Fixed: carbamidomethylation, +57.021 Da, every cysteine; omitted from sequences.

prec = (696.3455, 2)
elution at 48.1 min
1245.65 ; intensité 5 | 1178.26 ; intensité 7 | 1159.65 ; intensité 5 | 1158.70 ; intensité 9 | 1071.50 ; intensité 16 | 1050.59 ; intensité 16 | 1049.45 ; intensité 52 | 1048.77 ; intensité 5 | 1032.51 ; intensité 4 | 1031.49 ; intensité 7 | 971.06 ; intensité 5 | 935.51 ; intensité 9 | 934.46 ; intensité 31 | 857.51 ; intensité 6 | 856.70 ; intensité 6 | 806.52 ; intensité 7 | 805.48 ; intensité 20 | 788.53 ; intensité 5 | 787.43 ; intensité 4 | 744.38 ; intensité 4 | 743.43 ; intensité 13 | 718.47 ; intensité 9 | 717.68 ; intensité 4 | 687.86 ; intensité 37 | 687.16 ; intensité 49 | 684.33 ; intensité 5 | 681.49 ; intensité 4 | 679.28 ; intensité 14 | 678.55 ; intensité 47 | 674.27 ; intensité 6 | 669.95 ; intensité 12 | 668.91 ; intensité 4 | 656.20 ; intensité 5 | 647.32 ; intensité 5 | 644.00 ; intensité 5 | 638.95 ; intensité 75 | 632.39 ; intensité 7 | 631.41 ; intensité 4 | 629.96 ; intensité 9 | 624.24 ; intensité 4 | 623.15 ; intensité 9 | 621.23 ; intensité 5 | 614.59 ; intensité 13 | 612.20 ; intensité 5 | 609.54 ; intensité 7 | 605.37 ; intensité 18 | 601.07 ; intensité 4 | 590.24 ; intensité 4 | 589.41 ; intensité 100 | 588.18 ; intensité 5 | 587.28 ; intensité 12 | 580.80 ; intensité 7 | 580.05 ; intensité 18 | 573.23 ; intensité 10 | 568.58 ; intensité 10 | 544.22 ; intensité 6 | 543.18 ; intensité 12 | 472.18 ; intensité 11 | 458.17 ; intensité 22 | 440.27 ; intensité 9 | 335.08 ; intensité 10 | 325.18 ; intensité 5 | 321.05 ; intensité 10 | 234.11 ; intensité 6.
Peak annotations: 234.11 is y2 | 321.05 is y3 | 325.18 is b3-18 | 440.27 is b4-18 or y4-18 | 458.17 is b4 or y4 | 587.28 is b5 | 589.41 is y10(2+) | 605.37 is y5 | 629.96 is y11-18(2+) | 638.95 is y11(2+) | 656.20 is b6-18 | 674.27 is b6 | 687.16 is precursor-18(2+) | 718.47 is y6 | 805.48 is y7 | 806.52 is y7 M+1 | 934.46 is y8 | 935.51 is y8 M+1 | 1031.49 is y9-18 | 1049.45 is y9 | 1050.59 is y9 M+1 | 1071.50 is b9 | 1245.65 is b11
Assignment: DVKDESLFHSSK 0.99
Mods: none
Theoretical neutral mass: 1390.6729 Da
Matched intensity: 58%
Bond coverage: 10 of 11
Neutral mass: 1390.676 Da

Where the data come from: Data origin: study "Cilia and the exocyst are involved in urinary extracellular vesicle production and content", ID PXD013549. Sample origin: Canis lupus familiaris. Sample details: strain: MDCK; material: extracellular vesicles from conditioned medium; medium: MEM with 5% exosome-depleted FBS; extract: ultracentrifugation pellet, tryptic digest. The protease here was trypsin. Note that the instrument was LTQ Orbitrap Elite. Fragment m/z values are accurate only to about 0.5.